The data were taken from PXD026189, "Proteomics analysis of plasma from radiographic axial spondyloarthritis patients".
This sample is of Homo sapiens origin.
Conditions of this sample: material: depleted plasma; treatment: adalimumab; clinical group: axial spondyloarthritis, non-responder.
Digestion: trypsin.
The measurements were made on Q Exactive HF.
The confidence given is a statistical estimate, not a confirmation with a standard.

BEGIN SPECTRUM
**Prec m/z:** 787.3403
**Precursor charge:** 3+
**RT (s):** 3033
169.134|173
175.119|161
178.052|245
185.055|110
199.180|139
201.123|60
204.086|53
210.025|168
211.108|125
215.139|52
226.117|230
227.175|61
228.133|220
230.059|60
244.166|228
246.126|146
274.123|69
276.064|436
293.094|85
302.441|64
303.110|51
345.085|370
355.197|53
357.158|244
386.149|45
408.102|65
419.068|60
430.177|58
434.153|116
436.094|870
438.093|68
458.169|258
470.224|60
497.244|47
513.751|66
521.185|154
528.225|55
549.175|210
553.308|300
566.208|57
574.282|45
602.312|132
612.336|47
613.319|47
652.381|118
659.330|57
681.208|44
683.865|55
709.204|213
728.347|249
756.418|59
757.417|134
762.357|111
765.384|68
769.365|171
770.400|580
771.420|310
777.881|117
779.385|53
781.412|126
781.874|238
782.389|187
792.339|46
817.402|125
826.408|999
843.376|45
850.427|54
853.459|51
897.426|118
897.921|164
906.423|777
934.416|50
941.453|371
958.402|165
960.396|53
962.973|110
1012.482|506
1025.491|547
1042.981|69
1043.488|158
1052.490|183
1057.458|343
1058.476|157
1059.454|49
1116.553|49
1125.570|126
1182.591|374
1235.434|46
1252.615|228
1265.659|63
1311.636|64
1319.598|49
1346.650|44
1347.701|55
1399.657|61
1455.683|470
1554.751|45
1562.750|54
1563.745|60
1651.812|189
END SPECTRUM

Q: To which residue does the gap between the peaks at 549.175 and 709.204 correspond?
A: The gap amounts to 160.029; the matching residue is cysteine (C) with carbamidomethylation at residue mass 160.031.

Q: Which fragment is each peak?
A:
553.31	y4
652.38	y5 +V
781.41	y6 +E
941.45	y7 +C[Carbamidomethyl]
1012.48	y8 +A
1125.57	y9 +L
1182.59	y10 +G
1311.64	y11 +Q[Deamidated]
1455.68	y13 +GS
728.35	y13++
1554.75	y14 +V
777.88	y14++
1651.81	y15 +P
826.41	y15++
906.42	y16++ +C[Carbamidomethyl]
962.97	y17++ +I
1042.98	y18++ +C[Carbamidomethyl]
276.06	b2 +C[Carbamidomethyl]D
436.09	b3 +C[Carbamidomethyl]
549.18	b4 +I
709.20	b5 +C[Carbamidomethyl]
1235.43	b11
769.37	y14-NH3++
817.40	y15-H2O++
897.43	y16-H2O++
408.10	a3
521.19	a4
246.13	int. C[Carbamidomethyl]I-CO
274.12	int. C[Carbamidomethyl]I
357.16	int. C[Carbamidomethyl]PV
434.15	int. C[Carbamidomethyl]IC[Carbamidomethyl]
470.22	int. PVGSQ[Deamidated]
897.92	y16-H2O++ isotope
1043.49	y18++ isotope

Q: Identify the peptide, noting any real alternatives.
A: C[Carbamidomethyl]DC[Carbamidomethyl]IC[Carbamidomethyl]PVGSQ[Deamidated]GLAC[Carbamidomethyl]EVSYRK
Estimated probability: 98%

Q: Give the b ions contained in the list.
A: b2, b3, b4, b5 and b11.